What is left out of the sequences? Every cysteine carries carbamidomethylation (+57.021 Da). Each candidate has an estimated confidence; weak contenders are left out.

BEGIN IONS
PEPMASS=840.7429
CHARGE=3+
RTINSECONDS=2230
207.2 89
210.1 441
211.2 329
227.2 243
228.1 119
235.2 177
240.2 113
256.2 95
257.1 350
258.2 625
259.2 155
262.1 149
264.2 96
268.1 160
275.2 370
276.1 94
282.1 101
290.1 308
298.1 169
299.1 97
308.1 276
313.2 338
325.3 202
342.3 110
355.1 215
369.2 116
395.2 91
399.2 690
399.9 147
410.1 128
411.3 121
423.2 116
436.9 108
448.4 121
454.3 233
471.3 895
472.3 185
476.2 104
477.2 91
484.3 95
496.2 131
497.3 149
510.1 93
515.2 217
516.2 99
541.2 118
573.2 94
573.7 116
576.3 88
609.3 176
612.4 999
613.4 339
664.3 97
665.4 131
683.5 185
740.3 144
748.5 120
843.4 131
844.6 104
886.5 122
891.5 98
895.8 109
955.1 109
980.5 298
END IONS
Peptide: TCHPIMPVASSFVLHCPDPVQK, probability 99%
Mods: only the fixed ones
Theoretical neutral mass: 2519.2123 Da
Precursor mass error: -2.2 ppm
Matched intensity: 35%
Backbone bonds with an ion: 10 of 21
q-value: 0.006
Taxon: Homo sapiens
Assigned peaks: y(2)-H2O 257.1 | y(2)-NH3 258.2 | b(2) 262.1 | y(2) 275.2 | b(3) 399.2 | y(4)-NH3 454.3 | y(4) 471.3 | y(4) isotope 472.3 | b(4) 496.2 | b(5) 609.3 | y(6) 683.5 | b(6) 740.3 | y(7) 843.4 | y(8) 980.5

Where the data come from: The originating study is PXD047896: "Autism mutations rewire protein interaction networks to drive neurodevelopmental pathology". Sample origin: Homo sapiens. Conditions of this sample: method: Orbitrap Fusion Lumos, label-free. The protease used was trypsin. For these spectra the fragmentation method was HCD. Low-resolution MS/MS; allow 0.5 m/z on fragment masses.